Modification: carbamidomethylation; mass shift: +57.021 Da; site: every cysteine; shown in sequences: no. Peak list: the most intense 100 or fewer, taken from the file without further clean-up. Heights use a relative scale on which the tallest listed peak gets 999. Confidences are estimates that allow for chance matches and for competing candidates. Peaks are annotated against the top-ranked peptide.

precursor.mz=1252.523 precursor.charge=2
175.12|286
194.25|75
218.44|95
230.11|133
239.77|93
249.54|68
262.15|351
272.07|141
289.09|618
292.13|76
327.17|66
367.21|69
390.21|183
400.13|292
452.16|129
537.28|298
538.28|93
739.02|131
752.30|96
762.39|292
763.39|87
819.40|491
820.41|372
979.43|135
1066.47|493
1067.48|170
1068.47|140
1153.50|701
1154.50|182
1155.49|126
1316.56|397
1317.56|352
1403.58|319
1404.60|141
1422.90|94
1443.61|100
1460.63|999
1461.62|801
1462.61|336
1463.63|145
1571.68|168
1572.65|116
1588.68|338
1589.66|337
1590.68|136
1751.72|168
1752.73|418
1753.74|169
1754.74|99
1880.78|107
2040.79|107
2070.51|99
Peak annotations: y1 = 175.12; internal-TQ = 230.11; y2 = 262.15; internal-QC = 289.09; internal-QY = 292.13; y3 = 390.21; internal-CQY = 452.16; y4 = 537.28; y4 isotope = 538.28; b6 = 752.30; y6 = 762.39; y6 isotope = 763.39; y7 = 819.40; y7 isotope = 820.41; y8 = 979.43; y9 = 1066.47; y9 isotope = 1067.48; y10 = 1153.50; y10 isotope = 1154.50; y11 = 1316.56; y11 isotope = 1317.56; y12 = 1403.58; y13-NH3 = 1443.61; y13 = 1460.63; y13 isotope = 1461.62; y14-NH3 = 1571.68; y14 = 1588.68; y15 = 1751.72; y15 isotope = 1752.73; y15 2nd isotope = 1753.74; y15 3rd isotope = 1754.74
Candidate peptides:
- FSTQCQYQGSYSSCGPQFQSR as its M+1 isotope - probable
Formula: C105H151N31O37S2
Matched intensity: 77%
Bonds covered: 14 of 20
Source protein: Keratinocyte proline-rich protein (KPRP, Q5T749)
Position in protein: 178-198
Taxon: Homo sapiens
Measured neutral mass: 2503.031 Da (M+1 peak)

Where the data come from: Sample origin: Homo sapiens. Conditions of this sample: strain: HEK293; material: NOX4 co-immunoprecipitate from cell lysate; treatment: bait: anti-NOX4 antibody; mixed: NOX4 overexpressing versus control HEK293 cells; fraction: gel slice 06. Peptides were generated by digestion with trypsin. MS/MS fragmentation: HCD.